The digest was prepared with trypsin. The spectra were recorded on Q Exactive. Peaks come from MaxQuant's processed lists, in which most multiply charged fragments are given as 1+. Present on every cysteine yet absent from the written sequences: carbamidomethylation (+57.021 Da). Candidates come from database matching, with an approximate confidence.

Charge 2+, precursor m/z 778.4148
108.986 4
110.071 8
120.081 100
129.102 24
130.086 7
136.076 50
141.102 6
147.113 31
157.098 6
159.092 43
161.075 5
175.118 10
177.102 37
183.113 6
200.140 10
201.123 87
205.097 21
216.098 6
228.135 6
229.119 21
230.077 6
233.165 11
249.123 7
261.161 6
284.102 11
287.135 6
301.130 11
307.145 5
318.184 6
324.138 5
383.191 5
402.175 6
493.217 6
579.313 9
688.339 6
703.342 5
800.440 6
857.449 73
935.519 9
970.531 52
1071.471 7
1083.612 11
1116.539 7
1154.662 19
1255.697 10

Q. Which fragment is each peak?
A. F immonium 120.081; Y immonium 136.076; W immonium 159.092; y1 175.118; internal NT 216.098; b2-NH3 284.102; internal NTA 287.135; b2 301.130; b3 402.175; y6 800.440; y7 857.449; b9 970.531; y9 1083.612; y10 1154.662; y11 1255.697

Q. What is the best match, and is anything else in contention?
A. WNTALIGLTTYFR
P(correct): 0.99